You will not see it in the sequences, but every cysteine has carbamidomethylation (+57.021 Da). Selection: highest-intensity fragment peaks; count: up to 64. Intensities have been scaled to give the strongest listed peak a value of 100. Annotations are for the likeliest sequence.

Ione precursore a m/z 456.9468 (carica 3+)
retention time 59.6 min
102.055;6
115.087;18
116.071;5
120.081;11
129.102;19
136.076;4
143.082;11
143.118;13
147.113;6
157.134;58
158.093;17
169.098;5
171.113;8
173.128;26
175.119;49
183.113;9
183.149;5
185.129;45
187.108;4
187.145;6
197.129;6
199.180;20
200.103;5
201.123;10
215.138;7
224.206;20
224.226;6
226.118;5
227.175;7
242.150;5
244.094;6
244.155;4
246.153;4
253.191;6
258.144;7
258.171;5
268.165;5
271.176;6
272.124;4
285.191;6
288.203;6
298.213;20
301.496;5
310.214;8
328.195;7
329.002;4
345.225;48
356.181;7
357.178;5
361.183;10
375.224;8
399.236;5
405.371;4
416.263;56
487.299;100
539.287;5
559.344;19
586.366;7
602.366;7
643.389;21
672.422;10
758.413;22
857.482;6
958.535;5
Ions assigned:
y1 +R	175.12
y2 +L	288.20
y3 +G	345.23
y4 +A	416.26
y5 +A	487.30
y5 2+	244.16
y6 +V	586.37
y7 +G	643.39
y8 +N(deam)	758.41
y9 +V	857.48
y10 +T	958.54
b2 +AL	185.13
b3 +L	298.21
y1-NH3	158.09
y2-NH3	271.18
y3-NH3	328.20
y4-NH3	399.24
a2	157.13
int AA-CO	115.09
int AA	143.08
int VA-CO	143.12
int VA	171.11
int TV-CO	173.13
int TV-H2O	183.11
int LT-CO	187.15
int LT-H2O	197.13
int LL-CO	199.18
int AAG	200.10
int TV	201.12
int LT	215.14
int LL	227.18
int VAA	242.15
int VN(deam)G	272.12
Peptide: ALLLTVN(deam)GVAAGLR 99%
Modified residues: deamidation on N7 | Elemental formula: C61H109N17O18 | Precursor error: +3.6 ppm | Share of listed intensity explained: 74% | Bonds covered: 12 of 13 | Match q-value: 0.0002 | From protein: Phosphoenolpyruvate carboxylase (ppc, A0ABY6I6E5) | Position in protein: 893-906 | Organism: Streptomyces peucetius | Observed mass: 1367.819 Da

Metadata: Sample: Streptomyces peucetius subsp. caesius. Proteolysis was carried out with trypsin. Measured on Q Exactive HF (HCD).